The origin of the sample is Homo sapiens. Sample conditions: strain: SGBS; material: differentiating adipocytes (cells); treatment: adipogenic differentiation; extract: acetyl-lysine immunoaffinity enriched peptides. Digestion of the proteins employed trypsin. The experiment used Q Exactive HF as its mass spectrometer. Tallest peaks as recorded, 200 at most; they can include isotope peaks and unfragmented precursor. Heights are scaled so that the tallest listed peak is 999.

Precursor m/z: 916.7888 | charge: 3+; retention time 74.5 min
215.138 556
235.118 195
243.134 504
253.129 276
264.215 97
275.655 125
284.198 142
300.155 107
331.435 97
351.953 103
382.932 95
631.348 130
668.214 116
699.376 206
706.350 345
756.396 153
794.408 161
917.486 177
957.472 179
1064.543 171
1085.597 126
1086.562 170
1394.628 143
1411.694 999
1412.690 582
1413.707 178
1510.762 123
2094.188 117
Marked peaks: 631.348 is y6 | 794.408 is y7 +Y | 957.472 is y8 +Y | 1411.694 is y12 | 706.350 is y12²⁺ | 1510.762 is y13 +V | 243.134 is b2 +IE | 215.138 is a2 | 284.198 is int LK(ac) | 300.155 is int GEL | 1412.690 is y12 M+1
Candidate: IEYDTFGELK(ac)VPNDKYYGAQTVR, 90%
Mods: acetylation on K10 | Formula: C125H186N30O40 | Monoisotopic mass: 2747.3443 Da | Precursor error: +0.1 ppm | Explained intensity: 60% | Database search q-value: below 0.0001 | Neutral mass: 2747.345 Da